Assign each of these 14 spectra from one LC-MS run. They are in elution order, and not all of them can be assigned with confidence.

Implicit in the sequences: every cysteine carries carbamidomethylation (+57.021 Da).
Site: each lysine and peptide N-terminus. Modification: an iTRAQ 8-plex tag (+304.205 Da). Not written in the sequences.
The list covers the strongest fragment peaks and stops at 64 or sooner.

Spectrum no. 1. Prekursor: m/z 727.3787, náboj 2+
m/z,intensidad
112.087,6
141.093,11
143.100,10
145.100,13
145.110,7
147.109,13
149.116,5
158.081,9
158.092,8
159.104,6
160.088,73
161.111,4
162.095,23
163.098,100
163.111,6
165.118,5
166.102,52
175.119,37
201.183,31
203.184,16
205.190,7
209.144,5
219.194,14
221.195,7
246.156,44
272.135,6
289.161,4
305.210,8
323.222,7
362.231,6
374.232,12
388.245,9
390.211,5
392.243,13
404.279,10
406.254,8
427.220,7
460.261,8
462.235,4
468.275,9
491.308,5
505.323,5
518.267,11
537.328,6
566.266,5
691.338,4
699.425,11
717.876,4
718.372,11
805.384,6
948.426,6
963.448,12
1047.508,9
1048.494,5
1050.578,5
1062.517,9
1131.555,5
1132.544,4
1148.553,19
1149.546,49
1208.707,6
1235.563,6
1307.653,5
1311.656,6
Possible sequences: {"SVSAGTEAASNR": 0.85, "another sequence or form": 0.15}
Peak identities:
R-NH3 immonium 112.09
y1-NH3 158.09
y1 175.12
y2-NH3 272.14
y2 289.16
intact tag 305.21
b1 392.24
b2 491.31
y5 518.27
precursor-H2O^2 718.37
y8 805.38
y10 963.45
y11 1062.52

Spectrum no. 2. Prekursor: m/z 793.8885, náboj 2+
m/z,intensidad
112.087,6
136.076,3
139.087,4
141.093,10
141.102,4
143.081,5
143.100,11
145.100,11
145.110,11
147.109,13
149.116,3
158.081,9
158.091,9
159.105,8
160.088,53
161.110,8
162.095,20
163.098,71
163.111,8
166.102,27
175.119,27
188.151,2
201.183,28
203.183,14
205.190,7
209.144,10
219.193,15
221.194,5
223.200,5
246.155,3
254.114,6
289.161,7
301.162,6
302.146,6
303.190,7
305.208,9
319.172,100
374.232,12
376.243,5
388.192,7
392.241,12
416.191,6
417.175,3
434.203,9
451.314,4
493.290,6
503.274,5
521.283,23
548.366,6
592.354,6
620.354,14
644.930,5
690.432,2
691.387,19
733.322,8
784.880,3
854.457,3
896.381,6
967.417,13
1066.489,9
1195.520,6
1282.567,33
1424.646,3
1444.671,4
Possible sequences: {"SEVAYGQNN(+0.98)GSR": 0.99}
Peak identities:
R-NH3 immonium 112.09
Y immonium 136.08
y1-NH3 158.09
y1 175.12
y3-H2O 301.16
y3-NH3 302.15
y3 319.17
b1 392.24
y4-H2O 416.19
y4-NH3 417.18
y4 434.20
a2 493.29
b2-H2O 503.27
b2 521.28
a3 592.35
b3 620.35
b4 691.39
y7 733.32
precursor-H2O^2 784.88
b5 854.46
y8 896.38
y9 967.42
y10 1066.49
y11 1195.52

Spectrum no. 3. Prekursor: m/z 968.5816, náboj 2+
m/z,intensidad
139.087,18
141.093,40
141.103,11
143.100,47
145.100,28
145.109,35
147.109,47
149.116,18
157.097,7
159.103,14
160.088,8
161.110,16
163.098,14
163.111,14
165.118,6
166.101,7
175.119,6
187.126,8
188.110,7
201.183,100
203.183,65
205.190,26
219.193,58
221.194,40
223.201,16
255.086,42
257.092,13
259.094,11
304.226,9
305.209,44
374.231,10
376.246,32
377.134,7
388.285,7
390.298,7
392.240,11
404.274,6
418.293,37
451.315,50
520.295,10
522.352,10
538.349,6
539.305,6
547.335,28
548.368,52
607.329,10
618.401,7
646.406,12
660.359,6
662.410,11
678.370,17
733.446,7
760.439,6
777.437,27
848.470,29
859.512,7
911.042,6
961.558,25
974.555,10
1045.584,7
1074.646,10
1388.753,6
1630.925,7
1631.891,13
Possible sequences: {"SQSAVALIQGQKP picked at isotope +1": 0.85, "SQSAVALIQ(+0.98)GQKP": 0.15}
Peak identities for the first candidate:
intact tag 305.21
b1 392.24
b2 520.30
y2 548.37
b3 607.33
b4-H2O 660.36
b4 678.37
y4 733.45
b5 777.44
b6 848.47
b7 961.56
b8 1074.65

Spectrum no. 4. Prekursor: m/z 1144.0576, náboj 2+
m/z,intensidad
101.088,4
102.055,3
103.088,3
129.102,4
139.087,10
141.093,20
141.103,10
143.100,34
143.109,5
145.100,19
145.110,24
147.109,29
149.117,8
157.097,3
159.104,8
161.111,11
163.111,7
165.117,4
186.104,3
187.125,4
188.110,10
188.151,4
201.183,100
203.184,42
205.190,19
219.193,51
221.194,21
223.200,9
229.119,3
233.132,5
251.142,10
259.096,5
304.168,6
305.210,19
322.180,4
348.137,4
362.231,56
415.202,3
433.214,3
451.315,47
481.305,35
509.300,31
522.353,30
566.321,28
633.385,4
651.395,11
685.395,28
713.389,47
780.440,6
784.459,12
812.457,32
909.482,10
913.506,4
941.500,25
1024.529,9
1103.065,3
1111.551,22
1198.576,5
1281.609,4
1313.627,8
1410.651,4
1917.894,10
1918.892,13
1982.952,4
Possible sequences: {"GFGFVEM(+15.99)SSDEEEAK picked at isotope +1": 0.99}
Peak identities:
E immonium 102.06
intact tag 305.21
b1 362.23
y1 451.32
a2 481.31
b2 509.30
y2 522.35
b3 566.32
y3-H2O 633.39
y3 651.40
a4 685.40
b4 713.39
y4 780.44
a5 784.46
b5 812.46
y5 909.48
a6 913.51
b6 941.50
b7-CH4SO 1024.53
precursor-CH4SO^2 1111.55
y8 1198.58
y9-CH4SO 1281.61
b10-CH4SO 1313.63
y10-CH4SO 1410.65

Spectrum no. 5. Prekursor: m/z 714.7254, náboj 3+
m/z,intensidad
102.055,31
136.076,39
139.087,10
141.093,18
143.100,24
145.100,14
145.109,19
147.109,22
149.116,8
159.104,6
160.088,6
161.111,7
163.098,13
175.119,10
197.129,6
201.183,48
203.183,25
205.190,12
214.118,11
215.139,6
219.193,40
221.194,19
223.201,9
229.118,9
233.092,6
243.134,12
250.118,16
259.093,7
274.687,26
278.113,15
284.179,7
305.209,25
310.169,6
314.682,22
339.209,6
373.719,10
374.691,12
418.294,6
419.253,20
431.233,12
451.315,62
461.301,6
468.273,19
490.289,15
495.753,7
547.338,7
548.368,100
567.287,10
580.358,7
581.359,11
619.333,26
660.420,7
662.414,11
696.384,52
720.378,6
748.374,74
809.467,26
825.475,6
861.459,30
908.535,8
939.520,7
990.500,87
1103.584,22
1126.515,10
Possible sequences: {"NAEEIEIVNYNPK picked at isotope +1": 0.99}
Peak identities:
E immonium 102.06
Y immonium 136.08
VN internal 214.12
EI-CO internal 215.14
EI internal 243.13
NY-CO internal 250.12
EE internal 259.09
y2^2 274.69
NY internal 278.11
intact tag 305.21
b1 419.25
y1 451.32
b2 490.29
y2 548.37
b3 619.33
y3 662.41
a4 720.38
b4 748.37
y4 825.48
b5 861.46
y5 939.52
b6 990.50
b7 1103.58

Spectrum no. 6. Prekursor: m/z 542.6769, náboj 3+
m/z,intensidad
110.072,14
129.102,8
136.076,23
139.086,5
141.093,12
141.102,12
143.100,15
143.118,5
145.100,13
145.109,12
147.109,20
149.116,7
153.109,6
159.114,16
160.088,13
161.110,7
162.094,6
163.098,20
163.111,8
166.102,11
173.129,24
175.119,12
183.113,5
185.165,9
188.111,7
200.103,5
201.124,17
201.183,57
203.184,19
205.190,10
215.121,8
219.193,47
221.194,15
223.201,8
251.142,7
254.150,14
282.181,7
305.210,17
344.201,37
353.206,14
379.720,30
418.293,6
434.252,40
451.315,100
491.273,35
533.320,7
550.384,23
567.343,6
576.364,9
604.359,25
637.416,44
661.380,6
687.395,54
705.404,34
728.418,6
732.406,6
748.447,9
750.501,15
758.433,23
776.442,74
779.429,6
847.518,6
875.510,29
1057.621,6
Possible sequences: {"EGLTAVISVK picked at isotope +1": 0.99}
Peak identities:
IS-CO internal 173.13
IS-H2O internal 183.11
IS internal 201.12
intact tag 305.21
b1 434.25
y1 451.32
b2 491.27
y2 550.38
a3 576.36
b3 604.36
y3 637.42
b4-H2O 687.40
b4 705.40
a5 748.45
y4 750.50
b5-H2O 758.43
b5 776.44
a6 847.52
b6 875.51
b8-H2O 1057.62

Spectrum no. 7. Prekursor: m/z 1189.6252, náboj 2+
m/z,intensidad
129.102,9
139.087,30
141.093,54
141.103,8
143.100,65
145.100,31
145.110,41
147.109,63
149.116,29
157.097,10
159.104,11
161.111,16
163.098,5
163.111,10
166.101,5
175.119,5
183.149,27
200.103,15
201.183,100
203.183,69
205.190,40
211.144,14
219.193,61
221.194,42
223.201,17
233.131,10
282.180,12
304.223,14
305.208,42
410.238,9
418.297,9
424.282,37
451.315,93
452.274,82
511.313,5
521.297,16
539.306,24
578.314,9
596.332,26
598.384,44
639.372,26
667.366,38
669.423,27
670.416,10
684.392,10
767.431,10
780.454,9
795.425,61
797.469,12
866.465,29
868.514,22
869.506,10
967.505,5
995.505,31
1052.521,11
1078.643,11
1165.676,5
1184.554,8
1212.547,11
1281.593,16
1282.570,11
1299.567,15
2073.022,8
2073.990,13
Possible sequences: {"FSGAQAEGCSPIAQAFK picked at isotope +1": 0.99}
Peak identities:
PIA internal 282.18
intact tag 305.21
PIAQ internal 410.24
a1 424.28
y1 451.32
b1 452.27
a2 511.31
b2-H2O 521.30
b2 539.31
b3-H2O 578.31
b3 596.33
y2 598.38
a4 639.37
b4 667.37
y3 669.42
a5 767.43
y4-NH3 780.45
b5 795.43
y4 797.47
b6 866.47
y5 868.51
a7 967.51
b7 995.51
b8 1052.52
y7 1078.64
y8 1165.68
a9 1184.55
b9 1212.55
b10-H2O 1281.59
b10-NH3 1282.57
b10 1299.57

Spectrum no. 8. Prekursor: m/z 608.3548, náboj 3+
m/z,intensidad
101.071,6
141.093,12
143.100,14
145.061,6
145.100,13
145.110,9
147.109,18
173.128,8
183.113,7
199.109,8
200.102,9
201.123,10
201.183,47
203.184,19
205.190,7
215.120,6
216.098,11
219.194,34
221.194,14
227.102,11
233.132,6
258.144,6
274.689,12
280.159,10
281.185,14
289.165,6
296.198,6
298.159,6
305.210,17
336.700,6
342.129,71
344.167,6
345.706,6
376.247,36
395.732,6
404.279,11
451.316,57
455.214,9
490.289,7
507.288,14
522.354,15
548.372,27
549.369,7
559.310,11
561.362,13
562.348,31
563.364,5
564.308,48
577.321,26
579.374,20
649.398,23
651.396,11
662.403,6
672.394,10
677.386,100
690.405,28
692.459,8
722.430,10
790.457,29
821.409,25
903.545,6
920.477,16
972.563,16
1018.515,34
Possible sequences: {"VGGMGDVIGALPK picked at isotope +1": 0.35, "another sequence or form": 0.65}
Peak identities:
y2^2 274.69
intact tag 305.21
b1 404.28
y1 451.32
y2 548.37
b6 821.41
b7 920.48

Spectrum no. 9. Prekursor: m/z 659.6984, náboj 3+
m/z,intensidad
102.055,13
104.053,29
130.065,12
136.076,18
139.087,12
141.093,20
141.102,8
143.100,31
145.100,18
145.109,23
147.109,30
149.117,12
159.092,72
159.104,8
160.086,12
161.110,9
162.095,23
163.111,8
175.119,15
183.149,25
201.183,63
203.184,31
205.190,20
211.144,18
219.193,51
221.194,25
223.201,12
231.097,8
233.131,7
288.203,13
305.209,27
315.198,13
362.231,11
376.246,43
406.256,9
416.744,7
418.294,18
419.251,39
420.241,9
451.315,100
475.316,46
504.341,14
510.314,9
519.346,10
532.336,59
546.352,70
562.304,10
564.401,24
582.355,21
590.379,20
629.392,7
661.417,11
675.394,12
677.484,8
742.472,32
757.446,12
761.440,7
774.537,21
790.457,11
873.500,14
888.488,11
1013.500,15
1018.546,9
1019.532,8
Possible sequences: {"NLPLMTEGSFMK picked at isotope +1": 0.99}
Peak identities:
E immonium 102.06
M immonium 104.05
intact tag 305.21
b1 419.25
y1 451.32
a2 504.34
b2 532.34
y2 582.36
b3 629.39
b4 742.47

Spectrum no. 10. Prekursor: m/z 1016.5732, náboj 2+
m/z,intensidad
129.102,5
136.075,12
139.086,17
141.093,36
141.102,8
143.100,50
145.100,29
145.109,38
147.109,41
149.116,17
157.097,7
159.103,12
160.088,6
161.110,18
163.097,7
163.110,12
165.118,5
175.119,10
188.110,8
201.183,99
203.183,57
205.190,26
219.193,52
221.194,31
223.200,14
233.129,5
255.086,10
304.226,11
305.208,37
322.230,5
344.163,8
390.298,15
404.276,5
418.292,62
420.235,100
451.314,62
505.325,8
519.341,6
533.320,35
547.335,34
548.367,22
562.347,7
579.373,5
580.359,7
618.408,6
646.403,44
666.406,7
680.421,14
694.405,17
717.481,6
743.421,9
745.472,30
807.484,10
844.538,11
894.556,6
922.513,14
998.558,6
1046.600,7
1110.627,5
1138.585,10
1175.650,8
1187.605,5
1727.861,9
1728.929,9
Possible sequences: {"DILVVSDEIYEK picked at isotope +1": 0.99}
Peak identities:
Y immonium 136.08
intact tag 305.21
b1 420.24
y1 451.31
a2 505.33
b2 533.32
y2-H2O 562.35
y2 580.36
a3 618.41
b3 646.40
a4 717.48
y3 743.42
b4 745.47
b5 844.54
b7 1046.60
b8 1175.65
y7 1187.61

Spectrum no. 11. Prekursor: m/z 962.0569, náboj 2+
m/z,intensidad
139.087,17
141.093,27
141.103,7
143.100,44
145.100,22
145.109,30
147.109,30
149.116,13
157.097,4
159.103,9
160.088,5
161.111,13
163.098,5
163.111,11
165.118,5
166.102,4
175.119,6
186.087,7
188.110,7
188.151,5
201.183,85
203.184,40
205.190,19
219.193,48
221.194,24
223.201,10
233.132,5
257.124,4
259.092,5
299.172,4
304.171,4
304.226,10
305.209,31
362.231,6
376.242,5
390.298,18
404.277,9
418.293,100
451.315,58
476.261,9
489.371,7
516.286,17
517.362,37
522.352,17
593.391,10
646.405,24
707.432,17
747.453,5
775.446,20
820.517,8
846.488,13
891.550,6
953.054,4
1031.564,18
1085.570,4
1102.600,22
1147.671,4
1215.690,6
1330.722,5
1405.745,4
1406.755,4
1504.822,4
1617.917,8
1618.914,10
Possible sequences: {"LVEEANAAINAAK picked at isotope +1": 0.99}
Peak identities:
ANA internal 257.12
AIN internal 299.17
intact tag 305.21
a1 390.30
b1 418.29
y1 451.32
a2 489.37
b2 517.36
y2 522.35
y3 593.39
b3 646.41
y4 707.43
a4 747.45
b4 775.45
y5 820.52
b5 846.49
y6 891.55
precursor-NH3^2 953.05
b7 1031.56
b8-NH3 1085.57
b8 1102.60
y9 1147.67
b9 1215.69
y11 1405.75
y11 13C 1406.76
y12 1504.82

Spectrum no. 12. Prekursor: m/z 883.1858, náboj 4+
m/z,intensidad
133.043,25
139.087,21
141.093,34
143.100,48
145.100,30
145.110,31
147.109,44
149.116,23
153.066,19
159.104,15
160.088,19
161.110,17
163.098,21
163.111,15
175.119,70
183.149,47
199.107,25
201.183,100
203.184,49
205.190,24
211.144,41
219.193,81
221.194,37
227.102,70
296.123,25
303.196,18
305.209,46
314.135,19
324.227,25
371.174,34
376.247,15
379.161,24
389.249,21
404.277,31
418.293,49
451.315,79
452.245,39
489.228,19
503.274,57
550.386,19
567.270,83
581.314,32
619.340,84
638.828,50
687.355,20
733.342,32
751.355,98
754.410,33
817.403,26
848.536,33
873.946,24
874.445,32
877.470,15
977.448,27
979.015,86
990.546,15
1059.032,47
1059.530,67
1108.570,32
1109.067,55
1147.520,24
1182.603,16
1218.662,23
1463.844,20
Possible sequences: {"M(+15.99)N(+0.98)PSPESTFVCPIIIEDDRTGLDTETIR picked at isotope +2": 0.90}
Peak identities:
C(cam) immonium 133.04
y1 175.12
SPE-H2O internal 296.12
SPE internal 314.14
PII internal 324.23
CPI internal 371.17
y3 389.25
b1 452.25
b2-CH4SO 503.27
b2 567.27
y10^2 581.31
y5 619.34
y11^2 638.83
b4-H2O 733.34
b4 751.36
y14^2 817.40
y15^2 873.95
y15^2 13C 874.45
b6 977.45
y17^2 979.02
y18^2 1059.03
y18^2 13C 1059.53
y19^2 1108.57
y19^2 13C 1109.07
b8-H2O 1147.52

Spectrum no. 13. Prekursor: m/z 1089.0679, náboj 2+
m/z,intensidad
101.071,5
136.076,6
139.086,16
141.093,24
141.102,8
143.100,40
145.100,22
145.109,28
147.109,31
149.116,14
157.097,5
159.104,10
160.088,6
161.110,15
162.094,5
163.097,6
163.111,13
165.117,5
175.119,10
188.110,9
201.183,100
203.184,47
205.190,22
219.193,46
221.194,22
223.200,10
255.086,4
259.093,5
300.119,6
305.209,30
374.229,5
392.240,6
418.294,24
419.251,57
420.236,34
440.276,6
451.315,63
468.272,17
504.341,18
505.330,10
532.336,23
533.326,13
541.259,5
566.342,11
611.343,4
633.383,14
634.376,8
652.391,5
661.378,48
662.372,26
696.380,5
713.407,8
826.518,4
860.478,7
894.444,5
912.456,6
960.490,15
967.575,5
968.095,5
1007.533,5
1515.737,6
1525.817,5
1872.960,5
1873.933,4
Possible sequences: {"NLEPSDIQN(+0.98)FFDK picked at isotope +1": 0.55, "NLEPSDIQ(+0.98)NFFDK picked at isotope +1": 0.30}
Peak identities for the first candidate:
Q immonium 101.07
PSD internal 300.12
intact tag 305.21
b1 419.25
y1 451.32
a2 504.34
b2 532.34
PSDIQ internal 541.26
y2 566.34
a3 633.38
b3 661.38
y3-NH3 696.38
y3 713.41
y4 860.48
b6 960.49
y10 1515.74

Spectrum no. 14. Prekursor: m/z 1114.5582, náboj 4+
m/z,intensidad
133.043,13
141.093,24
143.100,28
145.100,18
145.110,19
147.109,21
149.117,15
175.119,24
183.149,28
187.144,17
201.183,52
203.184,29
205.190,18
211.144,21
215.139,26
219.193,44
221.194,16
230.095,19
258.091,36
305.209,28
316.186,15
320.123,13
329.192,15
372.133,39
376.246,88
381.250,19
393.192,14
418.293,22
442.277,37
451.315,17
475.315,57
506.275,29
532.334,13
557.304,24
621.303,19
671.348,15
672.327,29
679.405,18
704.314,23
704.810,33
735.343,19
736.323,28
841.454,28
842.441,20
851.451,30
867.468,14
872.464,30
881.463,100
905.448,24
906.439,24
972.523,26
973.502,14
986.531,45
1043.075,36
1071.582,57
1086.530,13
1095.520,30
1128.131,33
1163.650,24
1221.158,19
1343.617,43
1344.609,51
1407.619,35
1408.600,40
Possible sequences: {"AVGFGDEDFSKPIIGIAN(+0.98)GFSTITPCNMGINDLAM(+15.99)R picked at isotope +1": 0.45, "AVGFGDEDFSKPIIGIAN(+0.98)GFSTITPCN(+0.98)MGINDLAM(+15.99)R": 0.25, "AVGFGDEDFSKPIIGIAN(+0.98)GFSTITPCNMGIN(+0.98)DLAM(+15.99)R": 0.15, "another sequence or form": 0.15}
Peak identities for the first candidate:
C(cam) immonium 133.04
y1 175.12
PI-CO internal 183.15
TI-CO internal 187.14
PI internal 211.14
TI internal 215.14
PC-CO internal 230.10
PC internal 258.09
intact tag 305.21
TIT internal 316.19
FGD internal 320.12
y3-CH4SO 329.19
PCN internal 372.13
b1 376.25
PIIG internal 381.25
y3 393.19
y4-CH4SO 442.28
b2 475.32
y4 506.28
b3 532.33
y5-CH4SO 557.30
y5 621.30
y6-CH4SO 671.35
b4 679.41
y12^2 704.31
y12^2 13C 704.81
y6 735.34
y8-CH4SO 841.45
b6 851.45
b11-H2O^2 872.46
b11^2 881.46
y8 905.45
b13^2 986.53
b14^2 1043.08
b15^2 1071.58
y10-CH4SO 1086.53
b8 1095.52
b16^2 1128.13
b17^2 1163.65
b18^2 1221.16
y12-CH4SO 1343.62
y12-CH4SO 13C 1344.61
y12 1407.62

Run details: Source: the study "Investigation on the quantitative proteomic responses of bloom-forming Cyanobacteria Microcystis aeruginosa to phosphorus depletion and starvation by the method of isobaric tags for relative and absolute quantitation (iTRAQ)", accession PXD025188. Sample species: Microcystis aeruginosa. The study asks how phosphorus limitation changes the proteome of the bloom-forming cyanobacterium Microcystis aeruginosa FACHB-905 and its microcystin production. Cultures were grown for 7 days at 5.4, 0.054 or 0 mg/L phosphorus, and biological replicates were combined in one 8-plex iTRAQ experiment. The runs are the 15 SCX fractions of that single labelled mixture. Experimental condition: strain: FACHB-905; material: cells; medium: BG-11 with varied phosphorus; time: 7 days; mixed conditions: phosphorus 5.4 mg/L (2 replicates), 0.054 mg/L (3 replicates), 0 mg/L (3 replicates); fraction: SCX fraction 5. Protease: trypsin. Instrument: Q Exactive HF (fragmentation by HCD).